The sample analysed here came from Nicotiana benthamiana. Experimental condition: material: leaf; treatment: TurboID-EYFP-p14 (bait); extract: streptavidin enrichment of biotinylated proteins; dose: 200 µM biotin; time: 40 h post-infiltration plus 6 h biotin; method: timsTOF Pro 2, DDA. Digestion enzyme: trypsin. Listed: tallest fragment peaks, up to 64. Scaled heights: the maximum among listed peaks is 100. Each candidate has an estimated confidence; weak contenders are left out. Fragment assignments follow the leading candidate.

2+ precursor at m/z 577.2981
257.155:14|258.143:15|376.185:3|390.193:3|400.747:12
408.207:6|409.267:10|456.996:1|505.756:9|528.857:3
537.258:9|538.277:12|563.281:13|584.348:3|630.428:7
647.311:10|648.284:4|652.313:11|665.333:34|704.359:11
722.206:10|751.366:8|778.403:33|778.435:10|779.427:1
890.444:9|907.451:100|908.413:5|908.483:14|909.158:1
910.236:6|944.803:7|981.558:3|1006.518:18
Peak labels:
- y3+ +DQK, 390.193
- y4+ +F, 537.258
- y5+ +Q, 665.333
- y6+ +I, 778.403
- y7+ +E, 907.451
- y8+ +V, 1006.518
- b3+ +FVE, 376.185
- y2-NH3+, 258.143
- y5-H2O+, 647.311
Candidate sequences:
#1 FVEIQFDQK, firm, 99%
Molecular formula: C54H80N12O16
Monoisotopic mass: 1152.5815 Da
Precursor mass error: +0.1 ppm
Order not shown by the fragments: D7-K9